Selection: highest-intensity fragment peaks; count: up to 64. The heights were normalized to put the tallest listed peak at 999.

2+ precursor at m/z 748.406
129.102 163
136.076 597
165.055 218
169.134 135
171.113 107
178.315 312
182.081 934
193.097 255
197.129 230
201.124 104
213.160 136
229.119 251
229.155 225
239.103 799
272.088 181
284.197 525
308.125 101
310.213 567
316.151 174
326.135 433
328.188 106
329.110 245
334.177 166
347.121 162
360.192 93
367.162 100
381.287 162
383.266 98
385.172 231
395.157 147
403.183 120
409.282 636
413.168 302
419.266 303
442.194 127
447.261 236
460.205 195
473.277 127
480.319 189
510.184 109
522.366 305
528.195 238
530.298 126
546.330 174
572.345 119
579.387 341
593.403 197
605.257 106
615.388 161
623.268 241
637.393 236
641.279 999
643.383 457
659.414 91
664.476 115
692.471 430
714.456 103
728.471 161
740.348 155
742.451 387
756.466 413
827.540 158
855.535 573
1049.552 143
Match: IGLYPVLVIDSSGY, near certain, 99%
Modified residues: none
Calculated monoisotopic mass: 1494.7970 Da
Backbone bonds with an ion: 11 of 13
Species: Homo sapiens
Neutral mass: 1494.797 Da
Peptide ends: one end was not made by the enzyme
Order not shown by the fragments: I1-G2, P5-V6
Peak labels:
129.102 163 n/a
136.076 597 imm Y
165.055 218 n/a
169.134 135 internal PV-CO
171.113 107 b2
178.315 312 n/a
182.081 934 y1
193.097 255 n/a
197.129 230 internal PV
201.124 104 internal ID-CO
213.160 136 internal VL
229.119 251 internal ID
229.155 225 n/a
239.103 799 y2
272.088 181 n/a
284.197 525 b3
308.125 101 y3-H2O
310.213 567 internal PVL
316.151 174 internal IDS
326.135 433 y3
328.188 106 internal VID
329.110 245 n/a
334.177 166 internal GLY
347.121 162 internal DSSG
360.192 93 internal YPV
367.162 100 n/a
381.287 162 n/a
383.266 98 n/a
385.172 231 n/a
395.157 147 y4-H2O
403.183 120 internal IDSS
409.282 636 internal PVLV
413.168 302 y4
419.266 303 a4
442.194 127 n/a
447.261 236 b4
460.205 195 n/a
473.277 127 internal LYPV
480.319 189 n/a
510.184 109 y5-H2O
522.366 305 internal PVLVI
528.195 238 y5
530.298 126 n/a
546.330 174 n/a
572.345 119 n/a
579.387 341 n/a
593.403 197 n/a
605.257 106 n/a
615.388 161 a6
623.268 241 y6-H2O
637.393 236 internal PVLVID
641.279 999 y6
643.383 457 b6
659.414 91 n/a
664.476 115 n/a
692.471 430 n/a
714.456 103 n/a
728.471 161 a7
740.348 155 y7
742.451 387 n/a
756.466 413 b7
827.540 158 a8
855.535 573 b8
1049.552 143 y10

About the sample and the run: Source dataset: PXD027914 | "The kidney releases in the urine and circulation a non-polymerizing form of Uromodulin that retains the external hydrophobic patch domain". Source organism: Homo sapiens. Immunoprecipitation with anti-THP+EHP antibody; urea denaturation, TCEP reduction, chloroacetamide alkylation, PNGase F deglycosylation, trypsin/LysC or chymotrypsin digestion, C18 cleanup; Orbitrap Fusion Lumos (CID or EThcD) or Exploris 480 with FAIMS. Recorded for this sample: method: Orbitrap Fusion Lumos, chymotrypsin digest, EThcD. For digestion, chymotrypsin was used. Precursors were fragmented using HCD.